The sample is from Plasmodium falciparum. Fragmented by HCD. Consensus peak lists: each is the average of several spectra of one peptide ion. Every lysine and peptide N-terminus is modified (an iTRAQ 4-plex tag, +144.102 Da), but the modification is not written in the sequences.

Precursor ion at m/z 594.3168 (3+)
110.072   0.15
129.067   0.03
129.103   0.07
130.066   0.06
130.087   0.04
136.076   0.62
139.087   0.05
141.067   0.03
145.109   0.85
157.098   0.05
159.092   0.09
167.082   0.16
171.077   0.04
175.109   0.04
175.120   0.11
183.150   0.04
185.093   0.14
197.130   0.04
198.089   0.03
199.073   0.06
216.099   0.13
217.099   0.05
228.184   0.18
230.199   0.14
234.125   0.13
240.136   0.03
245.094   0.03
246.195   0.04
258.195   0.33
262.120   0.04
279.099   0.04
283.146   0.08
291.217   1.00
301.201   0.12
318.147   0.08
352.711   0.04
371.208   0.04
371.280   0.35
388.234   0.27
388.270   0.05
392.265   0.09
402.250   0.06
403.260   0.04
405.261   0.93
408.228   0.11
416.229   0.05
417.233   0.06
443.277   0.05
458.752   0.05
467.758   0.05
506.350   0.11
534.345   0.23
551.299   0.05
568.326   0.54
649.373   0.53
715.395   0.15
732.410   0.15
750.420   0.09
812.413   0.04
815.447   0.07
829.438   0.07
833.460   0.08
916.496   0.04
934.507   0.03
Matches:
1. ILYDTTTNFYNK [confident, 99%]
Modified residues: only the fixed ones | Chemical formula: C77[13C]6H125N17[15N]2O24 | Matched intensity: 73%
Fragment annotation:
m/z 136.076: Y immonium
m/z 145.109: cleaved tag
m/z 198.089: TN-H2O internal
m/z 216.099: TN internal
m/z 217.099: TN internal 13C
m/z 230.199: a_1
m/z 234.125: NF-CO internal
m/z 258.195: b_1
m/z 262.120: NF internal
m/z 279.099: YD internal
m/z 291.217: y_1
m/z 371.280: b_2
m/z 388.234: y_2-NH3
m/z 405.261: y_2
m/z 506.350: a_3
m/z 534.345: b_3
m/z 551.299: y_3-NH3
m/z 568.326: y_3
m/z 649.373: b_4
m/z 715.395: y_4
m/z 732.410: b_5-H2O
m/z 750.420: b_5
m/z 812.413: y_5-NH3
m/z 829.438: y_5
m/z 833.460: b_6-H2O
m/z 934.507: b_7-H2O